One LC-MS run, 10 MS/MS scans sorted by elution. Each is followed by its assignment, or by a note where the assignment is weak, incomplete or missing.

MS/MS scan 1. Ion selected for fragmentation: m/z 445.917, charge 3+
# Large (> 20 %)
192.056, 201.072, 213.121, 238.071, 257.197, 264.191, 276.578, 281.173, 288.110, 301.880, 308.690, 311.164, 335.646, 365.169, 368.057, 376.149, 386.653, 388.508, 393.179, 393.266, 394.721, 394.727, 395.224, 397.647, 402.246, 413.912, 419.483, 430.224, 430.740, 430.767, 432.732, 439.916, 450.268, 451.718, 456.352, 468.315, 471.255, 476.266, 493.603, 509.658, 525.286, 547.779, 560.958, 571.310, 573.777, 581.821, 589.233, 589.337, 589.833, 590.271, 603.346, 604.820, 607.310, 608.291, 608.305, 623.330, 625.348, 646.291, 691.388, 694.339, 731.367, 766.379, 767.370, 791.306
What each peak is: y4 (476.266), y5 +M (607.310), y6 +S (694.339), y9++ +RKA (525.286), y10++ +K (589.337), b8++ (430.740), y5-NH3 (590.271), prec-H2O+++ (439.916)
Matches: {"SAKRKASMGMLR": 0.90}
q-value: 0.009
Measured neutral mass: 1334.729 Da
Stretches of unproven order: S1-A2, R4-A6, G9-R12

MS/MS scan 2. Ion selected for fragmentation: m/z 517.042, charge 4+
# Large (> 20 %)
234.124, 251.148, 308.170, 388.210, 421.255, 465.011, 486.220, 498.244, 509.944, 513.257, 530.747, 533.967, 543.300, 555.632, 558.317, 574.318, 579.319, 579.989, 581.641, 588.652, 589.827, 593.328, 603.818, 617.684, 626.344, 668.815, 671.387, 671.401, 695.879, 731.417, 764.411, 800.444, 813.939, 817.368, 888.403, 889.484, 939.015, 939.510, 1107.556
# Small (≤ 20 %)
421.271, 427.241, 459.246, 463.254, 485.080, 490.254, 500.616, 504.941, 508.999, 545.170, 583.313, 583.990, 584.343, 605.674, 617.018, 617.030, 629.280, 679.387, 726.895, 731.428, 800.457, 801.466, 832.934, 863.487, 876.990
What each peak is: none
Matches: unknown
Measured neutral mass: 2064.139 Da

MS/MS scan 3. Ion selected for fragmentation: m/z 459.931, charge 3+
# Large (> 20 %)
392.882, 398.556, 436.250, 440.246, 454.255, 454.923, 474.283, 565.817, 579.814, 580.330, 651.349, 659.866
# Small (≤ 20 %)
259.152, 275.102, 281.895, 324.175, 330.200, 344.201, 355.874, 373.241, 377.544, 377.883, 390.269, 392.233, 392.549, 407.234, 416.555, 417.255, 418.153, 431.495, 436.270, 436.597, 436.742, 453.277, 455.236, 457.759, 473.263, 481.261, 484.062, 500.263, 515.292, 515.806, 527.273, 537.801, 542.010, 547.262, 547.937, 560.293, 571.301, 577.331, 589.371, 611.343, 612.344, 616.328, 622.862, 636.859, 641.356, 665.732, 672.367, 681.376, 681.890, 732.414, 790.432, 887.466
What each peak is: y5 (651.349), y8++ +GPR (481.261), y9++ +L (537.801), y10++ +F (611.343), b3 +RFL (417.255), b4 +G (474.283), y6-NH3 (790.432), y7-NH3 (887.466), b7-H2O++ (436.742), b8-NH3++ (515.292), b9-NH3++ (579.814), prec-NH3+++ (454.255)
Matches: {"RFLGPRYRELA": 0.85}
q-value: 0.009
Measured neutral mass: 1376.771 Da
Stretches of unproven order: P5-R6, Y7-A11

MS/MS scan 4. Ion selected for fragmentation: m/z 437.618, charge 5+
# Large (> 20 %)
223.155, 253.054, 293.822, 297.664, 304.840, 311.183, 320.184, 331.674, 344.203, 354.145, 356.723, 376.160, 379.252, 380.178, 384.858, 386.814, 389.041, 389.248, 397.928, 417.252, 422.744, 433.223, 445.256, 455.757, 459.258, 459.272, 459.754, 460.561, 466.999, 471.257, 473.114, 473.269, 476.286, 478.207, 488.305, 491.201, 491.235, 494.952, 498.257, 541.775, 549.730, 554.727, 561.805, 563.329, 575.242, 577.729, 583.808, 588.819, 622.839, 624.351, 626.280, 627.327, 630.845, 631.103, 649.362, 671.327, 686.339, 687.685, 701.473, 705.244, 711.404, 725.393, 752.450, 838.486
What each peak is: none
Matches: no reliable match
Measured neutral mass: 2183.054 Da

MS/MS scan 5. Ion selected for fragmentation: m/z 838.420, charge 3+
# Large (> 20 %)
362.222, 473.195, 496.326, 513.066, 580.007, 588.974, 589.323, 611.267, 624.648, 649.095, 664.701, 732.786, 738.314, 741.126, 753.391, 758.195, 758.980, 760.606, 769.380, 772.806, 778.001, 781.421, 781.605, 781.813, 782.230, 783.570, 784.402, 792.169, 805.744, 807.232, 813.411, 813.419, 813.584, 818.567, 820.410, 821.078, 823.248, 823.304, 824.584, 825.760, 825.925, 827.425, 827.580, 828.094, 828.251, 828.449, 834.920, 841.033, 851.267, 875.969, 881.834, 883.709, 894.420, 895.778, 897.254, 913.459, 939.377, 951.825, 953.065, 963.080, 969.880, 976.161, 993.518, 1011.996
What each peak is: none
Matches: no confident match
Measured neutral mass: 2512.238 Da

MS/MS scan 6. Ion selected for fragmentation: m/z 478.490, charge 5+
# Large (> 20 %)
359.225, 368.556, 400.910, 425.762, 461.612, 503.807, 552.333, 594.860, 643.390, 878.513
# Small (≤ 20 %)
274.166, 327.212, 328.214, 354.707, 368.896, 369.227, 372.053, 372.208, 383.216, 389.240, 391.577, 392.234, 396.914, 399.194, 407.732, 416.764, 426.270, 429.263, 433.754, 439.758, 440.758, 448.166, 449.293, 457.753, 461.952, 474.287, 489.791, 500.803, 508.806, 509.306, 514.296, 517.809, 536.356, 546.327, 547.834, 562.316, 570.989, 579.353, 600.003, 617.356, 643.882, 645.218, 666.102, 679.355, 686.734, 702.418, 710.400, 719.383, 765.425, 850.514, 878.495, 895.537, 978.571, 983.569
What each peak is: y10++ (579.353), y11++ +Q (643.390), y11+++ (429.263), y12+++ +P (461.612), b4 (399.194), b7 +RPL (765.425), b7++ (383.216), b8 +I (878.513), b8++ (439.758), b9++ +K (503.807), b10++ +P (552.333), b10+++ (368.556), b18+++ (686.734), y9-H2O (983.569), a8 (850.514)
Matches: {"NGINRPLIKPQRRLSASRRVG": 0.90}
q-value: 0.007
Measured neutral mass: 2387.414 Da
Stretches of unproven order: N1-N4, R5-L7, R12-R18, R19-G21

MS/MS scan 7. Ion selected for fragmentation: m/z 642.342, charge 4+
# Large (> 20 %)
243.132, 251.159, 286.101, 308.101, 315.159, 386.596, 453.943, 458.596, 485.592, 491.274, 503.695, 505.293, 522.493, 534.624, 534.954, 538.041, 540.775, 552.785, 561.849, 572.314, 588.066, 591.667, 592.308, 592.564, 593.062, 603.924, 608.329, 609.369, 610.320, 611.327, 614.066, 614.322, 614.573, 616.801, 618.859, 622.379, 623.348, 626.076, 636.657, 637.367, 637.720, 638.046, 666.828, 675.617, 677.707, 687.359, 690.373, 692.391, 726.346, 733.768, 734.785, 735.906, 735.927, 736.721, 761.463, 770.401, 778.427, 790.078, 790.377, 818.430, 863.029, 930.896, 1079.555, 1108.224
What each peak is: none
Matches: none found
Measured neutral mass: 2565.339 Da

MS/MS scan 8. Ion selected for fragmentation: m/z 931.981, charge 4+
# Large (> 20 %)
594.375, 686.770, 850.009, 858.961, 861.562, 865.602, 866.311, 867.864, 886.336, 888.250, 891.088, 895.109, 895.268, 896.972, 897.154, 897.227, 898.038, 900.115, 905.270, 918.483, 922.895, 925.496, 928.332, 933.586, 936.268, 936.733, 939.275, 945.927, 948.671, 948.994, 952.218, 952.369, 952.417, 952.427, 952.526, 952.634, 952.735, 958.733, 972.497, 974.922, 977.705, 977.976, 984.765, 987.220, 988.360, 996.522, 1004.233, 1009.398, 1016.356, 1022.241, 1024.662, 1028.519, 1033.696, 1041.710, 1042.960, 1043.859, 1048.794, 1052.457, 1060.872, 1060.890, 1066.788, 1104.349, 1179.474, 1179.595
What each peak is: none
Matches: unidentified
Measured neutral mass: 3723.895 Da

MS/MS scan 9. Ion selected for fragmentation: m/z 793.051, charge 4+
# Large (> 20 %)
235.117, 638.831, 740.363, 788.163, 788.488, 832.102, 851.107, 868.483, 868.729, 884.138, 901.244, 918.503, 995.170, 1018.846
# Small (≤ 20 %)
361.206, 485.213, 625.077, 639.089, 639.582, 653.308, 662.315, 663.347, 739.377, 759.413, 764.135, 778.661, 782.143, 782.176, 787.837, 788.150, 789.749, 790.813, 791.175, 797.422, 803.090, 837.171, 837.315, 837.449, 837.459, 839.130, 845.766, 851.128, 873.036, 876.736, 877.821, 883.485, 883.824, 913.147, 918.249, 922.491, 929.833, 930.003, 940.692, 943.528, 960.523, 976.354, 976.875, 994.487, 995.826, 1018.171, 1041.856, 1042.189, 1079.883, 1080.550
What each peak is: none
Matches: none found
Measured neutral mass: 3168.175 Da

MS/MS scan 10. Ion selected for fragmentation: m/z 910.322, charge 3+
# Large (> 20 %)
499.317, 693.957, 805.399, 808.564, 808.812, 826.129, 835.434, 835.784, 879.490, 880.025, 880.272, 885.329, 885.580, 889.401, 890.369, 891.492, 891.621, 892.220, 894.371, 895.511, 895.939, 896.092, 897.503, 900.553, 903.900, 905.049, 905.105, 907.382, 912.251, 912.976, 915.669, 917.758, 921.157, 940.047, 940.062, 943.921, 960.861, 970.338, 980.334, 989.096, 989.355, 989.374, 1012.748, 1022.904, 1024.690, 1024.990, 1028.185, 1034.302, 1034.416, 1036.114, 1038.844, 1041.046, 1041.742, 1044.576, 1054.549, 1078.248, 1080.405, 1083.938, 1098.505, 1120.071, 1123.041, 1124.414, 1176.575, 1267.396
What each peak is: none
Matches: no reliable match
Measured neutral mass: 2727.944 Da

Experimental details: The material is from Mus musculus. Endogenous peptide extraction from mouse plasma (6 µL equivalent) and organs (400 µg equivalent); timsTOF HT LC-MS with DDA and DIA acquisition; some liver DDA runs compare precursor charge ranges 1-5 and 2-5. Sample conditions: material: cerebellum; extract: endogenous peptide extract. No enzymatic digestion preceded the measurement of these peptides. For these measurements the instrument was timsTOF HT.